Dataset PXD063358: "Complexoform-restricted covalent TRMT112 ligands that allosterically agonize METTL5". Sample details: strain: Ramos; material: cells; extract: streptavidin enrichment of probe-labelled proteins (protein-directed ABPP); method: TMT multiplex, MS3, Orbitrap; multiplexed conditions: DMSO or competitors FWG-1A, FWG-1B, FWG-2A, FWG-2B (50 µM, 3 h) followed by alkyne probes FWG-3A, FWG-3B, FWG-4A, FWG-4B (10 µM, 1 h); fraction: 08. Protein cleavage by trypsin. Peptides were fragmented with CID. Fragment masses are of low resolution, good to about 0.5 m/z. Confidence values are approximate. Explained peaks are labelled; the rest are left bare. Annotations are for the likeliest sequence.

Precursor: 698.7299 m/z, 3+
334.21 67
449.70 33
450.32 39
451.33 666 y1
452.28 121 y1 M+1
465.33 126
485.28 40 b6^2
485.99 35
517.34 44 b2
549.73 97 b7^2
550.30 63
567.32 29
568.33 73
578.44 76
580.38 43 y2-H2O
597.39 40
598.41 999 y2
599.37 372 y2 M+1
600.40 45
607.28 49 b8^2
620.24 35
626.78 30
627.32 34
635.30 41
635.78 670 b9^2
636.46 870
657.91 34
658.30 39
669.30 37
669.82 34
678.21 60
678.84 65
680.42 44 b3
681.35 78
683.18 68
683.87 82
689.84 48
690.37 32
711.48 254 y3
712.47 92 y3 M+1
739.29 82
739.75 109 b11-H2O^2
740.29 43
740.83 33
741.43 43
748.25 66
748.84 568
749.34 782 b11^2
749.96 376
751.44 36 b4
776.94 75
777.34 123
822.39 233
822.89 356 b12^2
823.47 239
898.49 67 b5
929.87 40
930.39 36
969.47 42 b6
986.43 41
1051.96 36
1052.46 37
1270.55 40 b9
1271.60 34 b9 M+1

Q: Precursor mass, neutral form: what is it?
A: 2093.168 Da, the result of (m/z minus 1.00728) times 3.

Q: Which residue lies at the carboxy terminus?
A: Lysine [K].

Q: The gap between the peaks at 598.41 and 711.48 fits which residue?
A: They sit 113.07 apart, and that matches leucine or isoleucine (L/I) (residue mass 113.08).

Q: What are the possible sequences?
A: (+304.21)-VIYAM(+15.99)AEDGLLFK(+304.21) (prob. 99%)